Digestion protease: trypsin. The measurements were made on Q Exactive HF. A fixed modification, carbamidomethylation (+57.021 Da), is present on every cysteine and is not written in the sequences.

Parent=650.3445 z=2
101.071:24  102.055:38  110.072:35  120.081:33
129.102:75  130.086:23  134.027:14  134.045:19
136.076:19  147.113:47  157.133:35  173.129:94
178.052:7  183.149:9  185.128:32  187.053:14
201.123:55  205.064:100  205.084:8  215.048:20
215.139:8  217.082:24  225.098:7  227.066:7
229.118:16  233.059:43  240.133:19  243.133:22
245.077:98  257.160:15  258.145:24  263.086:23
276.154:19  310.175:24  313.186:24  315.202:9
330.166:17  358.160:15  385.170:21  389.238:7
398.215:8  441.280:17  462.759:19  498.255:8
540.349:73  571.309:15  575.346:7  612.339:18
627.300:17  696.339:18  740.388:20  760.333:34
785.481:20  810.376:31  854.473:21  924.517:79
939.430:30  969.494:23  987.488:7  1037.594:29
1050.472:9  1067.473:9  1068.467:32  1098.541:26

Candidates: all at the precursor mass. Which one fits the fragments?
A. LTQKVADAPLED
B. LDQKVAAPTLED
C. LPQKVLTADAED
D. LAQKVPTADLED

D - LAQKVPTADLED. How many b and y ions match? 6 for A, 6 for B, 3 for C and 11 for D.

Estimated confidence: secure
Ions assigned:
| m/z | ion |
|---|---|
| 134.05 | y_1 |
| 263.09 | y_2 |
| 760.33 | y_7 |
| 987.49 | y_9 |
| 185.13 | b_2 |
| 313.19 | b_3 |
| 441.28 | b_4 |
| 540.35 | b_5 |
| 924.52 | b_9 |
| 462.76 | b_9²⁺ |
| 1037.59 | b_10 |
| 245.08 | y_2-H2O |
| 358.16 | y_3-H2O |
| 969.49 | y_9-H2O |
| 157.13 | a_2 |
| 385.17 | PTAD internal |
| 498.26 | PTADL internal |
| 627.30 | PTADLE internal |
| 101.07 | immonium Q |
| 102.06 | immonium E |